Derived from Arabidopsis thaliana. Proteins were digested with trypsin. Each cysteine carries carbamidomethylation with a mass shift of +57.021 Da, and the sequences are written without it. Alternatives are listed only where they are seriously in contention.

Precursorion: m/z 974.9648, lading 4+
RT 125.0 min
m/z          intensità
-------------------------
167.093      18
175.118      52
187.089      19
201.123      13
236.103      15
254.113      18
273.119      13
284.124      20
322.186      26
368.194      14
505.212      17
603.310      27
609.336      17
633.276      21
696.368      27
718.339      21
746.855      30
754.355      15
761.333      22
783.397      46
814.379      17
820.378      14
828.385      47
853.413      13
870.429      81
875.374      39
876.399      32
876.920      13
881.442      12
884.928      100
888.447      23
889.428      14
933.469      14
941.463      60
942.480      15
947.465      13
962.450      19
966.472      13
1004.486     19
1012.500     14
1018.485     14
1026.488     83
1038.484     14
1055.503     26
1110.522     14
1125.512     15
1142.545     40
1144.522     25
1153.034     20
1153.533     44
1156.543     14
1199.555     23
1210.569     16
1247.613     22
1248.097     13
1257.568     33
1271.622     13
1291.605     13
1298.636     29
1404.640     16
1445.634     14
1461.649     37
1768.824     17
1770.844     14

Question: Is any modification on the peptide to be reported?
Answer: Yes, specifically cyclisation to pyroglutamate on the N-terminus.

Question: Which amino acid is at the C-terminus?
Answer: It is arginine (R).

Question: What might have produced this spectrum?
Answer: (pyro)-QQQHQQNPNLVGHYLPGEPSSIGFDSNASSSSSLFR (confidence 0.99)

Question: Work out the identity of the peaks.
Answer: 884.928 [b15 2+]; 1026.488 [b18 2+]; 870.429 [y8]; 941.463 [y9]; 175.118 [y1]; 828.385 [b14 2+]; 783.397 [y7]; 1153.533 [b21-NH3 2+]; 1142.545 [y11]; 875.374 [b7]; 1461.649 [y14]; 1257.568 [y12]; 746.855 [b13 2+]; 1298.636 [b11]; 696.368 [y6]; 1055.503 [y10]; 322.186 [y2]; 1199.555 [b10]; 761.333 [b6]; 633.276 [b5]; 1153.034 [b21-H2O 2+]; 284.124 [int. PGE]; 505.212 [b4]; 609.336 [y5]; 1768.824 [b15]; 1404.640 [y13]; 1125.512 [y11-NH3]; 1038.484 [y10-NH3]; 201.123 [int. SI]; 273.119 [int. SNA]; 1291.605 [y25-NH3 2+]; 853.413 [y8-NH3]

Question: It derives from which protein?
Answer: Transcription factor bHLH129 (BHLH129, Q9ZW81), residues 49 to 84; the same sequence is also encoded elsewhere (other genes: 1).